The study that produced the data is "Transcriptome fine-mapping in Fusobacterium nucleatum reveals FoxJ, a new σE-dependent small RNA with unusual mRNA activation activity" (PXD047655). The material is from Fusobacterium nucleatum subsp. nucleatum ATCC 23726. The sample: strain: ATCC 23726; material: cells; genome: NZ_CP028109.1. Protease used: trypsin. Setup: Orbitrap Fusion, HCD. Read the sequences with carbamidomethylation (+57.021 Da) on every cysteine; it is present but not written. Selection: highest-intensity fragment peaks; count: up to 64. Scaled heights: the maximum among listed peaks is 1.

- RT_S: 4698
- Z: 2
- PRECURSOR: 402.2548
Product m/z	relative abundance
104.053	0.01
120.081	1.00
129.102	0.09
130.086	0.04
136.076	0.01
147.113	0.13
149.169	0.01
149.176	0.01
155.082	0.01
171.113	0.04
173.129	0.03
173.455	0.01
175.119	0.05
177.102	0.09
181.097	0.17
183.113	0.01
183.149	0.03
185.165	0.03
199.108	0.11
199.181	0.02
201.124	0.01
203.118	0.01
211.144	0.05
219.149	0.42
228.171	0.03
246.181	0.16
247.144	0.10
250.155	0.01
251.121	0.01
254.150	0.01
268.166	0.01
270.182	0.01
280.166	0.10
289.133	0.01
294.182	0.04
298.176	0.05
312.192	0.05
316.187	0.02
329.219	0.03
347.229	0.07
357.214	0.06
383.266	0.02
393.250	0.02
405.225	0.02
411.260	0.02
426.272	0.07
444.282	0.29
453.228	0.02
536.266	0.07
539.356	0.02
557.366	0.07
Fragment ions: 147.113 y1; 246.181 y2; 347.229 y3; 444.282 y4; 557.366 y5; 247.144 b2; 129.102 y1-18; 130.086 y1-17; 228.171 y2-18; 329.219 y3-18; 426.272 y4-18; 539.356 y5-18; 270.182 y5-18^2; 219.149 a2; 393.250 precursor-18^2; 171.113 internal PT-28; 173.129 internal TV-28; 181.097 internal PT-18; 183.113 internal TV-18; 183.149 internal IP-28; 199.108 internal PT; 201.124 internal TV; 211.144 internal IP; 280.166 internal PTV-18; 294.182 internal IPT-18; 298.176 internal PTV; 312.192 internal IPT; 411.260 internal VIPT; 120.081 Imm-F
Best hit: FVIPTVK
Match probability: 99%
Matched intensity: 86% | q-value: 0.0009 | Species: Fusobacterium nucleatum